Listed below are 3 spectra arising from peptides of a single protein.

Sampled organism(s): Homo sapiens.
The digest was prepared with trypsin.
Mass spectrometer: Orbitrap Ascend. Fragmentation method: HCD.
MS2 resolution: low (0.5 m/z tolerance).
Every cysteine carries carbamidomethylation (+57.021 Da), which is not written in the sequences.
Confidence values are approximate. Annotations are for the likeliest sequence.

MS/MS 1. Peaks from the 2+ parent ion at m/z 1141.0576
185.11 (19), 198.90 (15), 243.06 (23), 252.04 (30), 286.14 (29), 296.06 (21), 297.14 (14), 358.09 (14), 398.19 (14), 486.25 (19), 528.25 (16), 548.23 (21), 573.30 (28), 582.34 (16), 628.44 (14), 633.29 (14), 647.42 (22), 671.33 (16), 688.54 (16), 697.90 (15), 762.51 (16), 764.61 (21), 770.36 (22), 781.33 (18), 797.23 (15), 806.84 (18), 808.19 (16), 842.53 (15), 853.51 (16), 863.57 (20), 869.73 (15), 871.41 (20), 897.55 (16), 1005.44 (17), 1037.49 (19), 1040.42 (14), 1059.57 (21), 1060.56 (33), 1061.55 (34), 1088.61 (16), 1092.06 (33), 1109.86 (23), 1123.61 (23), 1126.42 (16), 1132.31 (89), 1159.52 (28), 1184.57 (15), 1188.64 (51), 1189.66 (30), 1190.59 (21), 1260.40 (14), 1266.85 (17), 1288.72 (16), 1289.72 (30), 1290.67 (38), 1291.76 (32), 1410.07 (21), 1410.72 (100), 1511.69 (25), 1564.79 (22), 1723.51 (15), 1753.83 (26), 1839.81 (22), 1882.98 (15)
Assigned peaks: 1410.72 (y11); 1132.31 (parent-H2O(2+)); 252.04 (y2); 286.14 (b3); 1753.83 (y14); 1511.69 (y12); 770.36 (b7); 647.42 (y5); 548.23 (y4); 871.41 (b8); 1037.49 (y8); 853.51 (b8-H2O); 528.25 (b5); 762.51 (y6); 1184.57 (y9); 1882.98 (y15)
Peptide call: DGLLENQTPEFFQDVCK(+8)PK(+8) (near certain, 99%)

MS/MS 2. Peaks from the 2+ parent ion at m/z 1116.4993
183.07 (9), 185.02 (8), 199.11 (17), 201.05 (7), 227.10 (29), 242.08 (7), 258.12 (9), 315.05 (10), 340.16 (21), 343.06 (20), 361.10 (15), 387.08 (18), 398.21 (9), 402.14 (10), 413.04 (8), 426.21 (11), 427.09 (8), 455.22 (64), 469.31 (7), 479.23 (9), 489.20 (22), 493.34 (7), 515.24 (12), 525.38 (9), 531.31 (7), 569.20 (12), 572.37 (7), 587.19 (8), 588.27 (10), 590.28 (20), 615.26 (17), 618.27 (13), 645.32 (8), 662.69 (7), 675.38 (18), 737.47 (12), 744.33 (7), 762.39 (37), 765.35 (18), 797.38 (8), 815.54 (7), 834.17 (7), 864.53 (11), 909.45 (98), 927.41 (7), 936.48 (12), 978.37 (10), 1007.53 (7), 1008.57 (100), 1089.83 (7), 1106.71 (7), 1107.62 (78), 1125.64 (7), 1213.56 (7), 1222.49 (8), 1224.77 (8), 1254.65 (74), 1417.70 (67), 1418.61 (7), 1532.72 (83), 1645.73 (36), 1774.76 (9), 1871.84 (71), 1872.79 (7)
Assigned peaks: 1008.57 (y9); 909.45 (y8); 1532.72 (y13); 1254.65 (y11); 1871.84 (y16); 1417.70 (y12); 762.39 (y7); 1645.73 (y14); 489.20 (y4); 343.06 (b3-H2O); 675.38 (y6); 361.10 (b3); 569.20 (b5-H2O); 936.48 (y16(2+)); 978.37 (b8); 402.14 (y3); 588.27 (y5); 1774.76 (y15); 183.07 (b2-H2O); 797.38 (b7-H2O); 587.19 (b5); 185.02 (y1); 1418.61 (y12 iso1); 1125.64 (b9); 744.33 (y7-H2O); 815.54 (b7); 1872.79 (y16 iso1); 242.08 (y2); 1007.53 (y17-H2O(2+)); 927.41 (y16-H2O(2+)); 201.05 (b2)
Peptide call: EACPELDYFVVFSSVSCGR(+10) (near certain, 99%)

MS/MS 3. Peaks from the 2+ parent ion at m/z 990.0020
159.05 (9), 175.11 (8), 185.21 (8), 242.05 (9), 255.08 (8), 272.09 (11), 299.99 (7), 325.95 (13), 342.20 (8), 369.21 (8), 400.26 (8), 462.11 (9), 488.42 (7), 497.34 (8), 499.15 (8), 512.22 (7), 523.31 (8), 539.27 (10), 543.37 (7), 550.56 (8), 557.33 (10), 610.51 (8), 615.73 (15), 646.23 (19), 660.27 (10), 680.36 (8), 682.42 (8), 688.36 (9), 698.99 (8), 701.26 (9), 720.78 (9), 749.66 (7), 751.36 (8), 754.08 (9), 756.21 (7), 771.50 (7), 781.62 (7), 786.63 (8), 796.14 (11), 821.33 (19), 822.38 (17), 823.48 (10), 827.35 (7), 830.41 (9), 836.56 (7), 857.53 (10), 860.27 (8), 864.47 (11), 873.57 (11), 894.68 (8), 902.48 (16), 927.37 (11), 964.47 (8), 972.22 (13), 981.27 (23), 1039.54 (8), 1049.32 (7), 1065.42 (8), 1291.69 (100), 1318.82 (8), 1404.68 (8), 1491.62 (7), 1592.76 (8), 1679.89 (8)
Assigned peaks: 1291.69 (y11); 981.27 (parent-H2O(2+)); 646.23 (y11(2+)); 272.09 (a2); 660.27 (a6); 557.33 (b5-H2O); 688.36 (b6); 1065.42 (y9); 1679.89 (y15); 369.21 (y3 or b3-H2O); 185.21 (y1); 1404.68 (y12); 680.36 (y6); 1491.62 (y13); 488.42 (b4); 543.37 (y5); 299.99 (b2)
Peptide call: WLSTSIPEAQWHSSLAR(+10) (near certain, 99%)

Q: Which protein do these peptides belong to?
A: Fatty acid synthase (FASN, P49327).